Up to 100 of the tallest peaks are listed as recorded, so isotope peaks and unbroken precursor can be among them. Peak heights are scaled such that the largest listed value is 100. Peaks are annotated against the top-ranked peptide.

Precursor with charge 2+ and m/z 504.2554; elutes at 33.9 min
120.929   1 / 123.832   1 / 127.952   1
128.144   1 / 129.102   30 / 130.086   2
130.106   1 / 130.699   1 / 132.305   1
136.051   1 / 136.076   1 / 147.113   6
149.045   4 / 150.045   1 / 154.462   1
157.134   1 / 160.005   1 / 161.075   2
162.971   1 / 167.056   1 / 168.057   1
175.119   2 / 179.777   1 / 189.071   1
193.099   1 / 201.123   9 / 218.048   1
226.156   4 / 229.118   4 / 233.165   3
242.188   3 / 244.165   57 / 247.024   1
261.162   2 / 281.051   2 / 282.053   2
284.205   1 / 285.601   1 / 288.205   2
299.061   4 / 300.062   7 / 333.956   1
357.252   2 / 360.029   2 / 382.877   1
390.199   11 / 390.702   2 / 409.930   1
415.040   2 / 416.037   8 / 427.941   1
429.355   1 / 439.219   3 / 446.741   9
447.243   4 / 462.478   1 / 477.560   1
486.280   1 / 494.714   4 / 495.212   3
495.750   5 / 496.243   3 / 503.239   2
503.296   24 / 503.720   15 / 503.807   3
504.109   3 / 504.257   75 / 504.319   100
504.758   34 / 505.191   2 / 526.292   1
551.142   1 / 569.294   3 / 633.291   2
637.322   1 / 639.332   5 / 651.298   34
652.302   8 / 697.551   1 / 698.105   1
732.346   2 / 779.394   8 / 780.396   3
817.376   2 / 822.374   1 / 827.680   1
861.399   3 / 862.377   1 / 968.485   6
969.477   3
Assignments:
prec²⁺: 504.257
y5: 651.298
prec²⁺ iso1: 504.758
y1-H2O: 129.102
y6²⁺: 390.199
a2: 201.123
y7²⁺: 446.741
y6: 779.394
y5 iso1: 652.302
y1: 147.113
y7²⁺ iso1: 447.243
b2: 229.118
b7: 861.399
y3: 439.219
y6 iso1: 780.396
b5: 569.294
y6²⁺ iso1: 390.702
internal PDYE: 505.191
y1-NH3: 130.086
y5-H2O: 633.291
Y immonium: 136.076
y1-H2O iso1: 130.106
First choice: DLKPDYEK - high
Monoisotopic mass: 1006.4971 Da
Mass error: -0.9 ppm
Matched intensity: 44%
Bonds covered: 5 of 7
Protein's organism: Schizosaccharomyces pombe

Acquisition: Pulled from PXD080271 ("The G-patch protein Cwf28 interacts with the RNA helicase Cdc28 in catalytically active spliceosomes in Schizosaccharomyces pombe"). The sample was sourced from Schizosaccharomyces pombe. Experimental condition: strain: h- cwf28-TAP::KanMX4; genotype: Cwf28 C-terminally TAP-tagged; material: tandem affinity purification eluate from cells; treatment: bait: Cwf28-TAP; medium: YE + 5S, 32 °C; extract: tandem affinity purification, tryptic digest. Digestion enzyme: trypsin. Mass spectrometer: LTQ Orbitrap Elite. Fragmentation method: HCD.